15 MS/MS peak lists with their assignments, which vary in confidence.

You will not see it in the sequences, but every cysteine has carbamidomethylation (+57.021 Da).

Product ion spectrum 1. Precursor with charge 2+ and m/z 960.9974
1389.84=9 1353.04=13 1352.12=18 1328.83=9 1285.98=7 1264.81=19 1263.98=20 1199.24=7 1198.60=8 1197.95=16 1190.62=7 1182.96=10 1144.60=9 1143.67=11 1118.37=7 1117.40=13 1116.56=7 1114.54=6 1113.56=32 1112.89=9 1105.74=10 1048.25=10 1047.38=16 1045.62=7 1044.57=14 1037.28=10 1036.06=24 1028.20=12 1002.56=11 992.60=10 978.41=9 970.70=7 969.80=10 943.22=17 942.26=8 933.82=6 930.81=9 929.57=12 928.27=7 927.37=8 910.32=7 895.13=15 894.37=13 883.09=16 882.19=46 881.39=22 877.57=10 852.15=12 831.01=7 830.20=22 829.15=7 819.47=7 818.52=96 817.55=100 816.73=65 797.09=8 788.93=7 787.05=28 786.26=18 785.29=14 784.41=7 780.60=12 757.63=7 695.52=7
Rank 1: SGAIYTGKVDIPAEASWR (65%)
Precursor neutral mass: 1919.980 Da
Marked peaks: 816.73 = y7, 929.57 = y8, 1044.57 = y9, 1143.67 = y10, 1328.83 = y12, 797.09 = y14++, 877.57 = b9, 992.60 = b10, 1105.74 = b11, 1045.62 = y9 13C, 1144.60 = y10 13C

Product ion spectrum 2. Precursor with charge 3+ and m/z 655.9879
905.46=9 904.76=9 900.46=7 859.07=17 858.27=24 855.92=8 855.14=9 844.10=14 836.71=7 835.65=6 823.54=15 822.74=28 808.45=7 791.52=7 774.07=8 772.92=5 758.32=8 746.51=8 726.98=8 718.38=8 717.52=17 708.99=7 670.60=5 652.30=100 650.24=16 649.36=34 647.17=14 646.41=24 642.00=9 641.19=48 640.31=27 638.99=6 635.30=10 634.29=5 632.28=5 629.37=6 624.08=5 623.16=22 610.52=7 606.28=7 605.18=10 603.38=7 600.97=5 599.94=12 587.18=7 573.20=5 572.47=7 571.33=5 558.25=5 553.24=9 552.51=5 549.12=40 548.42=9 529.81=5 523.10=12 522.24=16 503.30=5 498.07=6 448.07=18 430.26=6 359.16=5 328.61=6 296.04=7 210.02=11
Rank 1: no reliable match
Precursor neutral mass: 1964.942 Da

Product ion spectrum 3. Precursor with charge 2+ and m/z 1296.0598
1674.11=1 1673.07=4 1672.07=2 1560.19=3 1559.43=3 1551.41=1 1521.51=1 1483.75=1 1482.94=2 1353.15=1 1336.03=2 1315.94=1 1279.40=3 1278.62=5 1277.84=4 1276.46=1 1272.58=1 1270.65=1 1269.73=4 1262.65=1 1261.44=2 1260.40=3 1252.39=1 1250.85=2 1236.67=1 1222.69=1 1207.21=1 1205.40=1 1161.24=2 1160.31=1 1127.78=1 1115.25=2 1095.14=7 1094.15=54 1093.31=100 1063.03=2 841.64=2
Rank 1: unidentified
Precursor neutral mass: 2590.105 Da

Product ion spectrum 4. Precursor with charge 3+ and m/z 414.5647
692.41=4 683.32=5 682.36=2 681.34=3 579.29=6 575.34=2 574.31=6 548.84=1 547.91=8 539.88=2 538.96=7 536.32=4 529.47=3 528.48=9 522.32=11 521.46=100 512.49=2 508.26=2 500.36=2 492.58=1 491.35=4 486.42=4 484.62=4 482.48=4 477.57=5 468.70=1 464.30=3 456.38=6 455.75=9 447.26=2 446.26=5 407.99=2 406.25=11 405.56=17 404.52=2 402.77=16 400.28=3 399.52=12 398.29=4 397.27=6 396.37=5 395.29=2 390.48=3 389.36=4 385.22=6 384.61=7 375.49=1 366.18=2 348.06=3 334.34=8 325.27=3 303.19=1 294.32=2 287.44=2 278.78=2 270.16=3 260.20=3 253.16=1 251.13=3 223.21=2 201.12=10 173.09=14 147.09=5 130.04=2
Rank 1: not identified
Precursor neutral mass: 1240.672 Da

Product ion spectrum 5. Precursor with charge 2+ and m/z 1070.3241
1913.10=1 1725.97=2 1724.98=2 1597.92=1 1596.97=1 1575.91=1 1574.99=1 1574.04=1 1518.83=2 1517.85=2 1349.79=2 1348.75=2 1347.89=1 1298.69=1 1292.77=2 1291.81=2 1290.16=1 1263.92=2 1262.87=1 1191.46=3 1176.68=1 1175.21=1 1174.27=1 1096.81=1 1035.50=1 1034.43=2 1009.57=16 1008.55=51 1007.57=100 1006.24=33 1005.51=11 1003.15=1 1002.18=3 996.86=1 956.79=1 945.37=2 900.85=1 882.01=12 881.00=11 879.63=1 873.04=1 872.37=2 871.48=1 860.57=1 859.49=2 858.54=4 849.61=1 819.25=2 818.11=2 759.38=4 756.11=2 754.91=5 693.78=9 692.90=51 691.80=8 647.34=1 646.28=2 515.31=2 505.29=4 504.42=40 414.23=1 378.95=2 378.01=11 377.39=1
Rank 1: unidentified
Precursor neutral mass: 2138.634 Da

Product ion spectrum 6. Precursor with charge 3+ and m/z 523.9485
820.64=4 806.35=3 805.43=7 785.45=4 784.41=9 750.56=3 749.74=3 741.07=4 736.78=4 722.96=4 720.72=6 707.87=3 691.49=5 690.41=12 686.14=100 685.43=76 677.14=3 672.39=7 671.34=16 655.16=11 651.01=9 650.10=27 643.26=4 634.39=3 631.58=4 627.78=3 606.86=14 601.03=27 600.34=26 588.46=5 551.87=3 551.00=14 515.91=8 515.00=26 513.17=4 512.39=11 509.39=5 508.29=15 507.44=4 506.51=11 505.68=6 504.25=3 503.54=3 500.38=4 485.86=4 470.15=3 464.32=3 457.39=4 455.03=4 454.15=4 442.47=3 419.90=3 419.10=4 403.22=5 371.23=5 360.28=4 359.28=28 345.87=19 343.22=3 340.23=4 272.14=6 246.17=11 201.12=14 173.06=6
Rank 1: AEAVVTEHVLTAAMK (98%)
Modifications: none
Theoretical neutral mass: 1568.8232 Da
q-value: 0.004
Precursor neutral mass: 1568.824 Da
Residues whose order the peaks leave open: A1-E2, T6-V9, L10-K15
Marked peaks: 634.39 = y6, 551.00 = y10++, 600.34 = y11++, 650.10 = y12++, 685.43 = y13++, 201.12 = b2, 272.14 = b3, 371.23 = b4, 470.15 = b5, 173.06 = a2

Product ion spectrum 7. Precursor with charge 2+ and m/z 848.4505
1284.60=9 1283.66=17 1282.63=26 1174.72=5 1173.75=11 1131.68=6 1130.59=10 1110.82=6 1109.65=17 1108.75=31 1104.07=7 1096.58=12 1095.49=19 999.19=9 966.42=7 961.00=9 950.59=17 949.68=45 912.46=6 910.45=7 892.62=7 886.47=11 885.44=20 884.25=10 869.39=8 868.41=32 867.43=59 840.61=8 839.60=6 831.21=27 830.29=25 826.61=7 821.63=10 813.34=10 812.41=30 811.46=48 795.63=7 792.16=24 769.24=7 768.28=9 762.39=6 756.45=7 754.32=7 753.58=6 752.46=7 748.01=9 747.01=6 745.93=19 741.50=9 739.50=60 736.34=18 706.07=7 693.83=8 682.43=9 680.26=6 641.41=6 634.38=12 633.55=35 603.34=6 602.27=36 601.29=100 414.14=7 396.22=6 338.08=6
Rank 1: [Acetyl]-AATQPSSTVPIPGSVNK (90%)
Modifications: acetylation on the N-terminus
Theoretical neutral mass: 1694.8839 Da
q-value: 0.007
Precursor neutral mass: 1694.886 Da
Residues whose order the peaks leave open: P5-T8, P10-I11, P12-K17
Marked peaks: 601.29 = y6, 811.46 = y8, 910.45 = y9, 1282.63 = y13, 706.07 = y14++, 756.45 = y15++, 792.16 = y16++, 414.14 = b4, 885.44 = b9, 1095.49 = b11, 892.62 = y9-H2O, 396.22 = b4-H2O, 768.28 = b8-H2O, 867.43 = b9-H2O, 839.60 = precursor-H2O++, 602.27 = y6 13C, 812.41 = y8 13C, 868.41 = b9-H2O 13C, 886.47 = b9 13C, 1096.58 = b11 13C, 1283.66 = y13 13C

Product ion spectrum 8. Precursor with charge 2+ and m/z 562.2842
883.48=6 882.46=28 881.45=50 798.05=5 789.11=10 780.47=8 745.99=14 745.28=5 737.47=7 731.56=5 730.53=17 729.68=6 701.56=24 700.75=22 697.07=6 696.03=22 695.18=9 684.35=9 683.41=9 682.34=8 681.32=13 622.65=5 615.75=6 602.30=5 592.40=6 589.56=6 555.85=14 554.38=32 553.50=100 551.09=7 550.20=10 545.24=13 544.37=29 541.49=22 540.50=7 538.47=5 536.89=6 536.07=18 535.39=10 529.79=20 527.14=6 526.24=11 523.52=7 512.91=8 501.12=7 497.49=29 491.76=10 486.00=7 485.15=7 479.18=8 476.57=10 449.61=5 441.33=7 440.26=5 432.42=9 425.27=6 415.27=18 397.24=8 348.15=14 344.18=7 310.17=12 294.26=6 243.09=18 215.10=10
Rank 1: IETVDSFQGK (50%)
Precursor neutral mass: 1122.554 Da
Marked peaks: 479.18 = y4, 681.32 = y6, 780.47 = y7, 881.45 = y8, 441.33 = y8++, 243.09 = b2, 344.18 = b3, 425.27 = b4-H2O, 215.10 = a2, 415.27 = a4, 553.50 = precursor-H2O++, 682.34 = y6 13C, 882.46 = y8 13C

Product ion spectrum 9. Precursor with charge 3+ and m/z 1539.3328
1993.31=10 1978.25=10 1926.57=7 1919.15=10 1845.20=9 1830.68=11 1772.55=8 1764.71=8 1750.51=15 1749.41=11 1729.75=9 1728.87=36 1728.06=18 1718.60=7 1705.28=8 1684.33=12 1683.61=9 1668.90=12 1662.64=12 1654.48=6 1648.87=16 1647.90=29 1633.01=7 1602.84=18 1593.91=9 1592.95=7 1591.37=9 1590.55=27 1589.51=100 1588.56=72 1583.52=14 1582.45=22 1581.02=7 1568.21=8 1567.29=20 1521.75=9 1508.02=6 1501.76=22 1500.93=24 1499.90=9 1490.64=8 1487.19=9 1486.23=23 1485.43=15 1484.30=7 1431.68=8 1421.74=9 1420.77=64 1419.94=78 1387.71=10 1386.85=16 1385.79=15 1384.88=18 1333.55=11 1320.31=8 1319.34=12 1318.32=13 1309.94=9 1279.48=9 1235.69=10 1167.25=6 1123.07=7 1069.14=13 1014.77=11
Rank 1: not identified
Precursor neutral mass: 4614.977 Da

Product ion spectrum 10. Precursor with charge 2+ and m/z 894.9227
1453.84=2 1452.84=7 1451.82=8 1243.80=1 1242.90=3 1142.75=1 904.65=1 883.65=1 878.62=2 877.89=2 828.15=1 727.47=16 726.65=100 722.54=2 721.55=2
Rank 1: unknown
Precursor neutral mass: 1787.831 Da

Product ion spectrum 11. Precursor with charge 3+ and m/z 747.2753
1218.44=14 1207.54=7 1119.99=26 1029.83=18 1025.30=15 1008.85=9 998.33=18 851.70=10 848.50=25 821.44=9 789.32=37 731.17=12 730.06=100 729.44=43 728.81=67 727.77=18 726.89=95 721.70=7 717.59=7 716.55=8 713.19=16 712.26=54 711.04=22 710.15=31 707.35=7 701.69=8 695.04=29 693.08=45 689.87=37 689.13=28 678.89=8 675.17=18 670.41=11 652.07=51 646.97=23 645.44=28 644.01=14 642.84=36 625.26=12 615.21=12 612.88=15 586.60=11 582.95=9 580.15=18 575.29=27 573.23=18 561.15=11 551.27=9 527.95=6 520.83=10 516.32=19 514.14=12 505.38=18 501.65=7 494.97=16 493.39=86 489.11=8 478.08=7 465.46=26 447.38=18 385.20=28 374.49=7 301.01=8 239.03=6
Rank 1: no peptide assigned
Precursor neutral mass: 2238.804 Da

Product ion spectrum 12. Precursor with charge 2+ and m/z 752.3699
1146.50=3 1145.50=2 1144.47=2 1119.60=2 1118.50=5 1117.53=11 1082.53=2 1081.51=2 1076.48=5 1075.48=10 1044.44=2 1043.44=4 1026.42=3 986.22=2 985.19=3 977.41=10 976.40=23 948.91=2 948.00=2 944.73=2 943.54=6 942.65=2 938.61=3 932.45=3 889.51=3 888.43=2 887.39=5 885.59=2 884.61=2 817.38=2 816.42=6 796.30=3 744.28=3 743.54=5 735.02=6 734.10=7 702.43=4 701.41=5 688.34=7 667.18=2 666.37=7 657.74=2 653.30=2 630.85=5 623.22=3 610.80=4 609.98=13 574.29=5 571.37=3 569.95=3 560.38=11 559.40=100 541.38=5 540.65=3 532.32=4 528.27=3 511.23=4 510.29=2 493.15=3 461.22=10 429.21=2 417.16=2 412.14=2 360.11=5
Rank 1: TAANAVCNQITGGAR (90%)
Modifications: only the fixed ones
Theoretical neutral mass: 1502.7260 Da
Precursor neutral mass: 1502.725 Da
Residues whose order the peaks leave open: T1-N4, N8-Q9, G12-R15
Marked peaks: 360.11 = y4, 461.22 = y5, 574.29 = y6, 816.42 = y8, 976.40 = y9, 1075.48 = y10, 1146.50 = y11, 429.21 = b5, 528.27 = b6, 688.34 = b7, 1043.44 = b10, 1144.47 = b11, 412.14 = b5-NH3, 510.29 = b6-H2O, 511.23 = b6-NH3, 1026.42 = b10-NH3, 817.38 = y8 13C, 977.41 = y9 13C, 1044.44 = b10 13C, 1076.48 = y10 13C, 1145.50 = b11 13C

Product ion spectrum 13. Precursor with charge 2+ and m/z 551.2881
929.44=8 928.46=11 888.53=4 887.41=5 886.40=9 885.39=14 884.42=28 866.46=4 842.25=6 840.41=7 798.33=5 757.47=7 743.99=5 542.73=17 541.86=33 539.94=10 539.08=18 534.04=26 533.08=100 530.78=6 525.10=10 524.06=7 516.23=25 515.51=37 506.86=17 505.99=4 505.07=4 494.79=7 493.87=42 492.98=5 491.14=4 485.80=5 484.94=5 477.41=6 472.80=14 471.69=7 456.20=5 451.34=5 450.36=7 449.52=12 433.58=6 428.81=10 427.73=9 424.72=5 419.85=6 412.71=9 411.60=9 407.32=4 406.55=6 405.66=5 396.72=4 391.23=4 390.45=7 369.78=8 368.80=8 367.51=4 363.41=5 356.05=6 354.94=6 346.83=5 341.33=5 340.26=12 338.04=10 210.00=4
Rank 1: SQKYTGVYR (25%)
Precursor neutral mass: 1100.562 Da
Marked peaks: 338.04 = y2, 493.87 = y4, 506.86 = b4, 541.86 = precursor-H2O++, 494.79 = y4 13C

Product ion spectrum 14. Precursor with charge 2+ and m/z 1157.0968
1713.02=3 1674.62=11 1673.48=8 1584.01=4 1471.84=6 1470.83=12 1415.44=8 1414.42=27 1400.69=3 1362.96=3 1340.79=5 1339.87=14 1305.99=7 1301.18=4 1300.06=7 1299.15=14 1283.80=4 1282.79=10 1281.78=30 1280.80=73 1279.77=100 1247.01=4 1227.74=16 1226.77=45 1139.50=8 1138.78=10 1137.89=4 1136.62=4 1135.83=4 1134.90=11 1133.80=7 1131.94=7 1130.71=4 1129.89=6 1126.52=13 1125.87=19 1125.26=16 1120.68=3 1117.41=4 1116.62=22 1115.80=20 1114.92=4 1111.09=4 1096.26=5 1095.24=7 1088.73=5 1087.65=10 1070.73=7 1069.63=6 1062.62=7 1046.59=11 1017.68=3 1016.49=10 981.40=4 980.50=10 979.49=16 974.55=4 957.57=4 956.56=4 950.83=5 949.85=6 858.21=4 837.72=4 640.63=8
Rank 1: SQANTVEIMLPLPADAISPSMK (90%)
Modifications: none
Theoretical neutral mass: 2312.1756 Da
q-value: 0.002
Precursor neutral mass: 2312.179 Da
Residues whose order the peaks leave open: S1-V6, P11-L12, P13-K22
Marked peaks: 1016.49 = y10, 1226.77 = y12, 1339.87 = y13, 1470.83 = y14, 1584.01 = y15, 1713.02 = y16, 974.55 = b9, 1087.65 = b10, 956.56 = b9-H2O, 1069.63 = b10-H2O, 1070.73 = b10-NH3, 1279.77 = b12-H2O, 1017.68 = y10 13C, 1088.73 = b10 13C, 1227.74 = y12 13C, 1280.80 = b12-H2O 13C, 1340.79 = y13 13C, 1471.84 = y14 13C

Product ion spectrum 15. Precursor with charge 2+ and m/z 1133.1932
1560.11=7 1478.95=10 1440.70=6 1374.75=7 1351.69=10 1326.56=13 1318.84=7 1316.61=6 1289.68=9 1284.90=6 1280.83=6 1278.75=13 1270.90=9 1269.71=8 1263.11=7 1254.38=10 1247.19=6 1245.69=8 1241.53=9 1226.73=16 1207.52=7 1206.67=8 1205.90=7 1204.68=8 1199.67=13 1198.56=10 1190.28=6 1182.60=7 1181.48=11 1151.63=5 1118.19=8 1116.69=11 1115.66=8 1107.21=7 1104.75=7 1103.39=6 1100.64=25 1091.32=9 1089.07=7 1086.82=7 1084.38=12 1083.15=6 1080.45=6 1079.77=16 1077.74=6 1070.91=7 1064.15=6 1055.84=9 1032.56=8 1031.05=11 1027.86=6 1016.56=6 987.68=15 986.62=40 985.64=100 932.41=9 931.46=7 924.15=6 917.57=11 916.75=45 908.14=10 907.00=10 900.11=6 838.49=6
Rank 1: no confident match
Precursor neutral mass: 2264.372 Da

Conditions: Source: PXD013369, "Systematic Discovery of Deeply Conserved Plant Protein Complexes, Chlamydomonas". The sample material stems from Chlamydomonas reinhardtii. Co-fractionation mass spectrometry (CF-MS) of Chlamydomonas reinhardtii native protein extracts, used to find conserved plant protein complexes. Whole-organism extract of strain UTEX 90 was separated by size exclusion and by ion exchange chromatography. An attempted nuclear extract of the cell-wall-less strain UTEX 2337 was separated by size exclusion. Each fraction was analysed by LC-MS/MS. The protease here was trypsin. Expect fragment mass errors of up to 0.5 m/z.